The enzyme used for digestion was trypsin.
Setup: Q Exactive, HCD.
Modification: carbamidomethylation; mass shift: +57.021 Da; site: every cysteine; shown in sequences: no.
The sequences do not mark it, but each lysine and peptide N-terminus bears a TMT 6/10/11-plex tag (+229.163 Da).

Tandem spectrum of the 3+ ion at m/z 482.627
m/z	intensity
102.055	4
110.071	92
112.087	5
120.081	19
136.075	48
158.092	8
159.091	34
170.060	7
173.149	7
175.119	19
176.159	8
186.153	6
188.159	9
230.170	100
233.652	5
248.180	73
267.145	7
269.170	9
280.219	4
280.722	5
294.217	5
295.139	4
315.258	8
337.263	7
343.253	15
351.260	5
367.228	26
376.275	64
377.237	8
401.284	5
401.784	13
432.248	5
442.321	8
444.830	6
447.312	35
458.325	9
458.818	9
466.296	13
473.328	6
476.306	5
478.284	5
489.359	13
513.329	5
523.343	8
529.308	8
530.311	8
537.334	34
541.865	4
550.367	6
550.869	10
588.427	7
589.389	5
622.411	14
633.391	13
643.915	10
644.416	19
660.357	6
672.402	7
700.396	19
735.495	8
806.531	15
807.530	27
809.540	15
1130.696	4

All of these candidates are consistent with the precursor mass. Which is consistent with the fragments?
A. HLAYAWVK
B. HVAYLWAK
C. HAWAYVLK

Option B.

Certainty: high, 99%
Labelled peaks: Imm-H = 110.071, Imm-Y = 136.075, Imm-W = 159.091, intact tag = 230.170, b2++ = 233.652, b3++ = 269.170, b1+ = 367.228, y1+ = 376.275, y2+ = 447.312, b2+ = 466.296, b3+ = 537.334, y3+ = 633.391, a4+ = 672.402, b4+ = 700.396